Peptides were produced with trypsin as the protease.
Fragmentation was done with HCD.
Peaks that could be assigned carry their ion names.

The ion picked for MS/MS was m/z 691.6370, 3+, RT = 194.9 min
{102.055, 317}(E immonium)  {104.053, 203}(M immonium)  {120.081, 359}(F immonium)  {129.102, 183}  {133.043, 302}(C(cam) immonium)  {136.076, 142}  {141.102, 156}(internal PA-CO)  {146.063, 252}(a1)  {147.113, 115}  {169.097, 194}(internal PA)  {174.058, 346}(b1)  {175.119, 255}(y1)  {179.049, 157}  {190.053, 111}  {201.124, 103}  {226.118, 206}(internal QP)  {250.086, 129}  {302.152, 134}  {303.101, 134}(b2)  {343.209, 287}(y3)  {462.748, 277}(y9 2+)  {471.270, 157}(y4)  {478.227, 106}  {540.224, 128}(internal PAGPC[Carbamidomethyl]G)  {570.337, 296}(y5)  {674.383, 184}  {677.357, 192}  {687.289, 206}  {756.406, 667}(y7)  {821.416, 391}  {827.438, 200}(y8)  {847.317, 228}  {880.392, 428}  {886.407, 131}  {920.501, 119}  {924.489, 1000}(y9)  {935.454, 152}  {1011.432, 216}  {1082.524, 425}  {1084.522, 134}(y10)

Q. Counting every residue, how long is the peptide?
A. The peptide is 19 residues long.

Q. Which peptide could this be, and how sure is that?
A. [Acetyl]-MEPAGPC[Carbamidomethyl]GFC[Carbamidomethyl]PAGEVQPAR
Assignment confidence: firm, 99%
Alternative assignments: none found